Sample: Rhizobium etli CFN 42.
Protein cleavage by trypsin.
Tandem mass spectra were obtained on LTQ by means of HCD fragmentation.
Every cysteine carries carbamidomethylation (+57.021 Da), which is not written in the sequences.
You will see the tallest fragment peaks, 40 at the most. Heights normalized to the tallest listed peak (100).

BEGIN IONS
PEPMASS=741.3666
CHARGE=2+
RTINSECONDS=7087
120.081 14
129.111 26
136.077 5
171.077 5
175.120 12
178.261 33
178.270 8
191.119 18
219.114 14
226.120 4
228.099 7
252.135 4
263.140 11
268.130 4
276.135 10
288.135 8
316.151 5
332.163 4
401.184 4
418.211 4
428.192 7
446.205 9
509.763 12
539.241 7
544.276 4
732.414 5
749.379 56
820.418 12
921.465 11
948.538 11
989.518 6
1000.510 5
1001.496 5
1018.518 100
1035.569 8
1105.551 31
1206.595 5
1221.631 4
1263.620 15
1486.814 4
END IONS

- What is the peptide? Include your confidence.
  AFGTSPTAPLGFCR [high]

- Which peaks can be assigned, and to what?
  120.081 → F immonium
175.120 → y1
191.119 → a2
219.114 → b2
276.135 → b3
446.205 → b5-H2O
509.763 → y9^2
539.241 → y4
544.276 → y10-H2O^2
749.379 → y6
820.418 → y7
921.465 → y8
1000.510 → b11
1001.496 → y9-NH3
1018.518 → y9
1105.551 → y10
1206.595 → y11
1263.620 → y12

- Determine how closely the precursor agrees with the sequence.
  Theoretical m/z = 741.3639, thus error = +3.6 ppm.